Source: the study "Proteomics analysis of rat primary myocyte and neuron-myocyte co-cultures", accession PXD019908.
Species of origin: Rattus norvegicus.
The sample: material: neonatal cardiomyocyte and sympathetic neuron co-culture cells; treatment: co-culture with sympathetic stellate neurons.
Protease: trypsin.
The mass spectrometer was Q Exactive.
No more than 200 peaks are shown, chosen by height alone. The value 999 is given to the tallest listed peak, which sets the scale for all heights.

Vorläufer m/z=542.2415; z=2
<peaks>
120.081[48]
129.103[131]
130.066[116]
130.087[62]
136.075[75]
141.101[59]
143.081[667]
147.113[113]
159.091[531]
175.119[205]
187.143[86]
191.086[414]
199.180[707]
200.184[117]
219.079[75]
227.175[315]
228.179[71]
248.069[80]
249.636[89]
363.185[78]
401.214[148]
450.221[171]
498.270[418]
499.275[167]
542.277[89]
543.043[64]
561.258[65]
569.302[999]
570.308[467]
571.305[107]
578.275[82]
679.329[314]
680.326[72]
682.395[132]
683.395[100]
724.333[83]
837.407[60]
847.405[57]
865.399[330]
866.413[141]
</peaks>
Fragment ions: [(159.091, "imm. W"), (191.086, "a2"), (865.399, "y7"), (679.329, "y6"), (450.221, "y4"), (129.103, "y1-H2O"), (147.113, "y1"), (578.275, "y5"), (363.185, "y3"), (219.079, "b2"), (680.326, "y6 isotope"), (130.087, "y1-NH3")]
Sequence: SMWTQSSEK 99%
Modified residues: none; Molecular formula: C45H70N12O17S; Matched intensity: 29%; Cleavages seen: 6 of 8; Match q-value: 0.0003; Observed mass: 1082.468 Da